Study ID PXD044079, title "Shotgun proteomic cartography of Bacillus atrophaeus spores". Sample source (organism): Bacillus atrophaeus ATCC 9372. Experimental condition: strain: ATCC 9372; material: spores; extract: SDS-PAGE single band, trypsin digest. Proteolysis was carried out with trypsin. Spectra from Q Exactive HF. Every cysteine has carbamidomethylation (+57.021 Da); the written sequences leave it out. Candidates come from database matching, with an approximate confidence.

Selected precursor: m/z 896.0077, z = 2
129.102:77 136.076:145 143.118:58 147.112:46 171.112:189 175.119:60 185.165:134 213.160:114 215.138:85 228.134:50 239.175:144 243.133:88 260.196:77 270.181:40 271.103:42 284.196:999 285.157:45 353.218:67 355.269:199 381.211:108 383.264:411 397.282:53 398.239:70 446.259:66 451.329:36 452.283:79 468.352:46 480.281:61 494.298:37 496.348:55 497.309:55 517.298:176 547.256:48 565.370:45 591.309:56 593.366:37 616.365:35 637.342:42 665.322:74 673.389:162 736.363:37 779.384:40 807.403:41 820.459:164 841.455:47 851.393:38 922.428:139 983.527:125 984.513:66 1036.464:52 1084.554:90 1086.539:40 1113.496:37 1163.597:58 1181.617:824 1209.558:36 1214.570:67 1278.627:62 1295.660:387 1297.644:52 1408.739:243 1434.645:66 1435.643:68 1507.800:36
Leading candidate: GLLVINPTYFGVAADLK
Certainty: confident, 99%
Mods: none | Chemical formula: C85H135N19O23 | Calculated monoisotopic mass: 1789.9978 Da | Cleavages seen: 13 of 16 | Residues whose order the peaks leave open: G1-L2, T8-Y9, A14-D15
Annotation:
y1: 147.112
y2: 260.196
y4: 446.259
y5: 517.298
y6: 616.365
y7: 673.389
y8: 820.459
y10: 1084.554
y11: 1181.617
y11^2: 591.309
y12: 1295.660
y13: 1408.739
y14: 1507.800
b2: 171.112
b3: 284.196
b4: 383.264
b5: 496.348
y1-H2O: 129.102
y11-H2O: 1163.597
y12-NH3: 1278.627
b6-NH3: 593.366
a2: 143.118
a4: 355.269
a5: 468.352
LV-CO internal: 185.165
LV internal: 213.160
IN internal: 228.134
Imm-Y: 136.076